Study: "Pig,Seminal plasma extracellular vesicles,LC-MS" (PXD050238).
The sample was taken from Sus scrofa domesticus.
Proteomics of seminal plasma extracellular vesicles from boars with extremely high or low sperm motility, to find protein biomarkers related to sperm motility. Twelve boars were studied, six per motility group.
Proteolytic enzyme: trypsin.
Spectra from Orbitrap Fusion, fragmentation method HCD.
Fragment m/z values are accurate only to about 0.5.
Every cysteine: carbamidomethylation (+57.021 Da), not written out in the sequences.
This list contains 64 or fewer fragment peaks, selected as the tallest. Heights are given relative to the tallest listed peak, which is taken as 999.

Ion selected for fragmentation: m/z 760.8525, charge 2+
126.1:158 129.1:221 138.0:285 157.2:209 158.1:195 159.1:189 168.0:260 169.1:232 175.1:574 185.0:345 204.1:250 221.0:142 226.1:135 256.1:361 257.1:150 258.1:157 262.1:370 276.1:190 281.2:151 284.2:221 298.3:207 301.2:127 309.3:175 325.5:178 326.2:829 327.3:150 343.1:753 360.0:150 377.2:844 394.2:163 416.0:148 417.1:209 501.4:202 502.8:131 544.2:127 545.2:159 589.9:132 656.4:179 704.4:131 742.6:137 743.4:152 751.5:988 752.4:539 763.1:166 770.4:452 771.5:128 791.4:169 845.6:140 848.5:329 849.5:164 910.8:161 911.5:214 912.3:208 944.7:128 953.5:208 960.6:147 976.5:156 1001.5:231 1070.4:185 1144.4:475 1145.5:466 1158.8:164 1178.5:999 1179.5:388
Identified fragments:
1178.5: y10
377.2: y3
326.2: b2-NH3
343.1: b2
175.1: y1
1144.4: b9
770.4: b6
1179.5: y10 13C
157.2: y1-H2O
953.5: y8
276.1: y2
589.9: y10++
771.5: b6 13C
Peptide: WRPQSDVCDTTR (0.99)
PTMs: only the fixed ones
Formula: C62H97N21O22S
Calculated monoisotopic mass: 1519.6838 Da
Mass error: +4.4 ppm
Matched intensity: 36%
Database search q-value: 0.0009
Source protein: Polyamine-transporting ATPase 13A3 (ATP13A3, A0A8D0LVQ0)
Location: 1093-1104
Taxon: Sus scrofa
Measured neutral mass: 1519.690 Da
Residues whose order the peaks leave open: W1-R2, P3-Q4, S5-D6, V7-D9